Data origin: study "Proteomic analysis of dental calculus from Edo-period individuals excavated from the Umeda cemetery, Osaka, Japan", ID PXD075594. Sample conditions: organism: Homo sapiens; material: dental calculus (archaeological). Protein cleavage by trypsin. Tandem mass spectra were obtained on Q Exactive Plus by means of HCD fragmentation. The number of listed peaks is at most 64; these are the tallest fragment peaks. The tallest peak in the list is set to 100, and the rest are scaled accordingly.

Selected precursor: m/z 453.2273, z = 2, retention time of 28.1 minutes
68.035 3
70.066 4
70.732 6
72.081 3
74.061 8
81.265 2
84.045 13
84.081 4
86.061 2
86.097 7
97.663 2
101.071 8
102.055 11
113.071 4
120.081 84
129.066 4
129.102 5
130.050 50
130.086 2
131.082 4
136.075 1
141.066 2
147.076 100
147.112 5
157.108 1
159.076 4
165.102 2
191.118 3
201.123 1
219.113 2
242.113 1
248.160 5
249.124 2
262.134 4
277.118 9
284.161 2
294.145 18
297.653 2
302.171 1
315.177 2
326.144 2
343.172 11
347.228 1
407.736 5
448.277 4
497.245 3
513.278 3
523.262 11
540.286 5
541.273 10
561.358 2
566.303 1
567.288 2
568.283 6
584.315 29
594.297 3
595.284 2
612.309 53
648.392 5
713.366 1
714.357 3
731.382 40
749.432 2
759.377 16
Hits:
  RGEPTAFQ, 0.95
Mods: none
Chemical formula: C39H60N12O13
Monoisotopic mass: 904.4403 Da
Precursor error: -0.3 ppm
Backbone bonds with an ion: 4 of 7
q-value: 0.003
Precursor neutral mass: 904.440 Da
Cleavage: one end was not made by the enzyme
Order taken from the database: R1-E3, P4-T5
Marked peaks: 147.08 (y(1)); 120.08 (imm(F)); 612.31 (b(6)); 130.05 (y(1)-NH3); 731.38 (a(7)); 584.32 (a(6)); 294.15 (y(2)); 759.38 (b(7)); 84.05 (imm(E-H2O)); 102.06 (imm(E)); 523.26 (b(5)-H2O); 343.17 (b(3)); 541.27 (b(5)); 277.12 (y(2)-NH3); 101.07 (imm(Q)); 74.06 (imm(T)); 129.07 (y(1)-H2O); 262.13 (b(5)-H2O++); 70.07 (imm(P)); 513.28 (a(5)); 594.30 (b(6)-H2O); 191.12 (int AF-CO); 297.65 (b(6)-H2O++); 315.18 (a(3)); 219.11 (int AF); 326.14 (b(3)-NH3); 595.28 (b(6)-NH3)